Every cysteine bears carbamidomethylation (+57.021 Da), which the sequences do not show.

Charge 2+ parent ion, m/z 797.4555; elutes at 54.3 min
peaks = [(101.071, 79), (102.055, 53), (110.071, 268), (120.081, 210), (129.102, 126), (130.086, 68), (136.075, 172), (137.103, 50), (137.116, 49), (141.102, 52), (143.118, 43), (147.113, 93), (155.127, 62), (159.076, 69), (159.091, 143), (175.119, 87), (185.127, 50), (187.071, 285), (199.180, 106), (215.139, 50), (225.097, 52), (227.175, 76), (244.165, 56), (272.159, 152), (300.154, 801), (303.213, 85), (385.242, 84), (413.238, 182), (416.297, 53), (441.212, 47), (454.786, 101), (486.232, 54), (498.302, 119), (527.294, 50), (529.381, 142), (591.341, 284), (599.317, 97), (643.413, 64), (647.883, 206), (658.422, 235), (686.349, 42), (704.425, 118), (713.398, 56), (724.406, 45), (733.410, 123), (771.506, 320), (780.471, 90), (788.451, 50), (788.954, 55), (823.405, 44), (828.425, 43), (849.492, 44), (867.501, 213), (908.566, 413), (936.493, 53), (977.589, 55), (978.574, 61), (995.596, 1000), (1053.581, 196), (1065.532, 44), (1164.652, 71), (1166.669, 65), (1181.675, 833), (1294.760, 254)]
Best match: GEILWSHLELLRK [0.99]
Mods: none | Formula: C74H120N20O19 | Precursor mass error: -4.6 ppm | Protein: GA-binding protein alpha chain (GABPA, Q06546) | Residues: 237-249 | Measured neutral mass: 1592.896 Da
Explained peaks: 995.596 (y8) | 1181.675 (y9) | 300.154 (b3) | 908.566 (y7) | 771.506 (y6) | 187.071 (b2) | 591.341 (y9++) | 110.071 (Imm-H) | 1294.760 (y10) | 658.422 (y5) | 647.883 (y10++) | 413.238 (b4) | 272.159 (a3) | 159.091 (Imm-W) | 529.381 (y4) | 129.102 (y1-H2O) | 498.302 (y8++) | 704.425 (y11++) | 199.180 (internal IL-CO) | 454.786 (y7++) | 599.317 (b5) | 147.113 (y1) | 303.213 (y2) | 385.242 (a4) | 227.175 (internal IL) | 1164.652 (y9-NH3) | 159.076 (a2) | 130.086 (y1-NH3) | 978.574 (y8-NH3) | 788.954 (prec-H2O++ M+1) | 977.589 (y8-H2O) | 102.055 (Imm-E) | 936.493 (b8) | 416.297 (y3) | 225.097 (internal SH) | 788.451 (prec-H2O++) | 724.406 (b12++) | 1065.532 (b9) | 823.405 (b7) | 686.349 (b6)

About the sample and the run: The material is from Homo sapiens. Sample details: strain: HEK293; material: cells; extract: total proteome; method: SILAC labelling; fraction: 08. The protease used was trypsin. The method of fragmentation was HCD.